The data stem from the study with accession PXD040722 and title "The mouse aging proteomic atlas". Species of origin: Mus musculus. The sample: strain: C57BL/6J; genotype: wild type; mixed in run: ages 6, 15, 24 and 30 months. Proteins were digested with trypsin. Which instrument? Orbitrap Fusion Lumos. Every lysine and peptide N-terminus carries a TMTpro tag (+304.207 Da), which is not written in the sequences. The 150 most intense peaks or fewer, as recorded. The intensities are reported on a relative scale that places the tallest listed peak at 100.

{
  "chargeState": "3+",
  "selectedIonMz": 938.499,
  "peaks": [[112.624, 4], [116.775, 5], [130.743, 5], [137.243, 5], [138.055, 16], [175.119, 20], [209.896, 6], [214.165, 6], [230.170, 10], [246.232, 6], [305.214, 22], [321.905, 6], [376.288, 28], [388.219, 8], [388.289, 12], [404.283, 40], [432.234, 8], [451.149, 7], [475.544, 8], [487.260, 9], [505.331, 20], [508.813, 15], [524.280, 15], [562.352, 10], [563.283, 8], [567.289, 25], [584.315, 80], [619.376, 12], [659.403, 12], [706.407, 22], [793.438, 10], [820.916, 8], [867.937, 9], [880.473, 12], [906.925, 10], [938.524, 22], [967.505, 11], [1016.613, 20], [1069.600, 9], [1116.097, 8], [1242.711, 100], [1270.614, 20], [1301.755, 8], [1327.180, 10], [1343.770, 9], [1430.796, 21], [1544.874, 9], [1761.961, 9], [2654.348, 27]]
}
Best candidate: VTGGSSSSSSELSTPEKPPSQR
Confidence: firm, 99%
Modified residues: only the fixed ones | Calculated mass: 2812.4700 Da | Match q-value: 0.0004 | Source protein: Hamartin (Tsc1, Q9EP53) | Protein positions: 1031-1052 | Observed mass: 2812.475 Da | Stretches of unproven order: S9-E11, P15-E16, P19-Q21
Peak annotations:
mz,ion
175.119,y1 +R
487.260,y4 +PSQ
584.315,y5 +P
1016.613,y6 +K
508.813,y6 2+
1242.711,y8 +PE
1343.770,y9 +T
1430.796,y10 +S
404.283,b1 +V
505.331,b2 +T
562.352,b3 +G
619.376,b4 +G
706.407,b5 +S
793.438,b6 +S
880.473,b7 +S
967.505,b8 +S
1270.614,b11 +SSE
567.289,y5-NH3
376.288,a1
659.403,int(PEK)
305.214,tag ion